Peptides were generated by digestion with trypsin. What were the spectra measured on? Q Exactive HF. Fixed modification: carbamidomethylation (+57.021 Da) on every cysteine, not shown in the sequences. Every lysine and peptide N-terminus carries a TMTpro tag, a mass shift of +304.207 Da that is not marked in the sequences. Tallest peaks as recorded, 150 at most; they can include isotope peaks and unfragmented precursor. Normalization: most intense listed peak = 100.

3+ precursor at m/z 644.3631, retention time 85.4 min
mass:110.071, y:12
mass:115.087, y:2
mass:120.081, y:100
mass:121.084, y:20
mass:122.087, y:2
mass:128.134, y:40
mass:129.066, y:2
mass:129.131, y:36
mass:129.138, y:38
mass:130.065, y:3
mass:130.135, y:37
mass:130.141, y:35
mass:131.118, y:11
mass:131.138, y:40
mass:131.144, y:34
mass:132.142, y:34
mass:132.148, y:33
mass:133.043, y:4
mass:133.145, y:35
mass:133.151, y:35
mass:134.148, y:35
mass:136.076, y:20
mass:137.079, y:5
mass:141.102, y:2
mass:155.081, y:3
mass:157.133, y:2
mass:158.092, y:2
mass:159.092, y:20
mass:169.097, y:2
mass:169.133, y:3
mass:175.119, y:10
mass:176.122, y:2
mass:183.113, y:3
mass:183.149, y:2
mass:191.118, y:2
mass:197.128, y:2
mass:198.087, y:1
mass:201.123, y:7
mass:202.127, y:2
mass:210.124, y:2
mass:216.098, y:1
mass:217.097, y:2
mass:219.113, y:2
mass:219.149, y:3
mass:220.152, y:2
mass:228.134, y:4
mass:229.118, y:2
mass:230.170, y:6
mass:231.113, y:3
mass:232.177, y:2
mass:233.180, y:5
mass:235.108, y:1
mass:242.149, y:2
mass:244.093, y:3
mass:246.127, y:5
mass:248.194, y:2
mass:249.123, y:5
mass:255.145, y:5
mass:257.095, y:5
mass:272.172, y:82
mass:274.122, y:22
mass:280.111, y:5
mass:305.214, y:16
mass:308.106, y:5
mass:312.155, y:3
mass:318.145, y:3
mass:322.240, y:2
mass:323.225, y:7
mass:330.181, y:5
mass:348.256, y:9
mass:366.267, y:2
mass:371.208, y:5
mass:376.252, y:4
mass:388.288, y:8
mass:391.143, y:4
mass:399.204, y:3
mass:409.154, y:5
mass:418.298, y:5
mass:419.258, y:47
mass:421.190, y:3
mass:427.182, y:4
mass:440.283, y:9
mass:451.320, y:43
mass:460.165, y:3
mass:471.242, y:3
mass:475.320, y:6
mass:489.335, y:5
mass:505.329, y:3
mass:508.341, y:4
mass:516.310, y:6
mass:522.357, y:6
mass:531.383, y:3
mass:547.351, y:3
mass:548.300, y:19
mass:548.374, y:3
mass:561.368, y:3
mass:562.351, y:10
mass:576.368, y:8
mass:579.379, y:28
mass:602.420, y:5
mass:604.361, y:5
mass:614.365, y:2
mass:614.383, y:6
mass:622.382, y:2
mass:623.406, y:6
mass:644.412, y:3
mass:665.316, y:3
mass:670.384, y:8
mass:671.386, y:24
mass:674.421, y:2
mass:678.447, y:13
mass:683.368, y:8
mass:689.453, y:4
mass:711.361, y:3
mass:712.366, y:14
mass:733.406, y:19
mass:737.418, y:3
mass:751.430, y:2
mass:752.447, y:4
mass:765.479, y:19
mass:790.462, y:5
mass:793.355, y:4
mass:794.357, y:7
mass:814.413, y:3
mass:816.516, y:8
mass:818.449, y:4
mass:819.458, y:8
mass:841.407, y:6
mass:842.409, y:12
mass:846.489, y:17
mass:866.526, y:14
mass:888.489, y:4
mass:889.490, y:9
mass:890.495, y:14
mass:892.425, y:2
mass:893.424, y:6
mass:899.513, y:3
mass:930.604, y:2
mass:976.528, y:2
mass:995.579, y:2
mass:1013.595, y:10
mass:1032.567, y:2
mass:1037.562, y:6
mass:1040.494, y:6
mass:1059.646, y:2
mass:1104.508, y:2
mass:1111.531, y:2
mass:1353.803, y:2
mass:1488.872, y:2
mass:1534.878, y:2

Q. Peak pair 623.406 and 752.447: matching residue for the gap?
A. The separation is 129.041, consistent with glutamate (E) at residue mass 129.043.

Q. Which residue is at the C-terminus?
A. K, that is, lysine.

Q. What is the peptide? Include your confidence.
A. AVEEIWFETAK
Assignment confidence: 99%

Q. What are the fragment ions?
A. 120.08 imm. F, 121.08 imm. F isotope, 122.09 imm. F 2nd isotope, 128.13 tag reporter, 129.13 tag reporter, 129.14 tag reporter, 130.14 tag reporter, 130.14 tag reporter, 131.14 tag reporter, 131.14 tag reporter, 132.14 tag reporter, 132.15 tag reporter, 133.15 tag reporter, 133.15 tag reporter, 134.15 tag reporter, 159.09 imm. W, 305.21 cleaved tag, 348.26 a1, 376.25 b1, 451.32 y1, 471.24 internal-VEEI, 475.32 b2, 505.33 y2-NH3, 522.36 y2, 576.37 a3, 604.36 b3, 623.41 y3, 733.41 b4, 752.45 y4, 846.49 b5, 899.51 y5, 1032.57 b6

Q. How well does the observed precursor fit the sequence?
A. The expected m/z is 644.3638, making the error -1.2 ppm.

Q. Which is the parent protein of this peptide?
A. Hydroxylysine kinase (Hykk, A6J4N2), residues 358 to 368 (shared; other genes: 1).

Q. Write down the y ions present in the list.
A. y1, y2, y3, y4 and y5.